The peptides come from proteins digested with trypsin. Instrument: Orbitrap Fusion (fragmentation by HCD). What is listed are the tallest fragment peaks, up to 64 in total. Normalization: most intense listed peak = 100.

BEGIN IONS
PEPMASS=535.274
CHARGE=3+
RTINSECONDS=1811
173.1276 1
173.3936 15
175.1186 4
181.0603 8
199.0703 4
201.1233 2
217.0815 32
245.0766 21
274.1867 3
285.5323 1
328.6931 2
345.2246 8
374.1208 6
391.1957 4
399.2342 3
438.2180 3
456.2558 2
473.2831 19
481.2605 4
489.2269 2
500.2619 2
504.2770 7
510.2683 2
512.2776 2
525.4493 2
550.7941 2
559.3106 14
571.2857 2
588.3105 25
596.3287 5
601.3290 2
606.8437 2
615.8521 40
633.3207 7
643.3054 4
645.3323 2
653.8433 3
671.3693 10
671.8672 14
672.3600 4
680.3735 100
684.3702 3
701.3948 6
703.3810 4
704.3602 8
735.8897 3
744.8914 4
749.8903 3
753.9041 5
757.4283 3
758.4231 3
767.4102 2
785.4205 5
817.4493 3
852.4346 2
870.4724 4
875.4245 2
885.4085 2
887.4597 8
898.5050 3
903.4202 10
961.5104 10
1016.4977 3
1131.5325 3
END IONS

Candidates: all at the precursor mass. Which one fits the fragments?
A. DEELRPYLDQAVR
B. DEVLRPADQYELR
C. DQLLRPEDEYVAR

Answer: A

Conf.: 0.99
What each peak is:
* 175.1186 = y1
* 217.0815 = a2
* 245.0766 = b2
* 274.1867 = y2
* 345.2246 = y3
* 374.1208 = b3
* 399.2342 = int(ELR)
* 456.2558 = y4-NH3
* 473.2831 = y4
* 481.2605 = y8++
* 550.7941 = y9-NH3++
* 559.3106 = y9++
* 571.2857 = y5-NH3
* 588.3105 = y5
* 606.8437 = y10-H2O++
* 615.8521 = y10++
* 643.3054 = b5
* 671.3693 = y11-H2O++
* 671.8672 = y11-H2O++ iso1
* 680.3735 = y11++
* 684.3702 = y6-NH3
* 701.3948 = y6
* 735.8897 = y12-H2O++
* 744.8914 = y12++
* 875.4245 = a7
* 885.4085 = b7-H2O
* 903.4202 = b7
* 961.5104 = y8
* 1016.4977 = b8
* 1131.5325 = b9
Probable co-eluting peptide: IDREAVTLAELSER/3 at m/z 534.62, with y3 391.1957, y4 504.2770, y5 633.3207, y6 704.3602, b7 785.4205, b8 898.5050